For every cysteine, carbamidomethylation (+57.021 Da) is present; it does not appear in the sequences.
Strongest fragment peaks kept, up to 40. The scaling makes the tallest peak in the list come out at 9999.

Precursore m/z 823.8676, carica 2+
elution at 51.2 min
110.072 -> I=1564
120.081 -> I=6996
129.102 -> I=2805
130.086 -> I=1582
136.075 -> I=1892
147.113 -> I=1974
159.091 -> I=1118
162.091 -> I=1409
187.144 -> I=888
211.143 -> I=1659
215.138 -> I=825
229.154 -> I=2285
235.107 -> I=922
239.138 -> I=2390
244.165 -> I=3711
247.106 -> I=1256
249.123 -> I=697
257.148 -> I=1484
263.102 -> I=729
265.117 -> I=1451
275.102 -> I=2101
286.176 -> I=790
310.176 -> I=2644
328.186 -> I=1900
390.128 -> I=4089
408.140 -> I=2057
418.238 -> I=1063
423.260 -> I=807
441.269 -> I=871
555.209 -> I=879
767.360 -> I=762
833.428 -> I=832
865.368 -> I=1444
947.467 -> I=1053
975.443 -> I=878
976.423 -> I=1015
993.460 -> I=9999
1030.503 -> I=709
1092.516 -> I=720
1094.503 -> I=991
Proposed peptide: EYDFVPESFDRDK
P(correct): 99%
PTMs: none
Formula: C74H103N17O26
Calculated mass: 1645.7260 Da
Precursor mass error: -3.3 ppm
Intensity explained: 57%
Bonds covered: 6 of 12
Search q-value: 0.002
Precursor neutral mass: 1645.721 Da
Termini: one end was not made by the enzyme
Fragment assignments:
147.113	y1
418.238	y3
767.360	y6
993.460	y8
1092.516	y9
408.140	b3
555.209	b4
129.102	y1-18
130.086	y1-17
975.443	y8-18
976.423	y8-17
275.102	b2-18
390.128	b3-18
265.117	a2
235.107	int SF
263.102	int DF
120.081	immonium F
136.075	immonium Y

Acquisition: The enzyme used for digestion was trypsin. Run on Q Exactive, fragmented with HCD.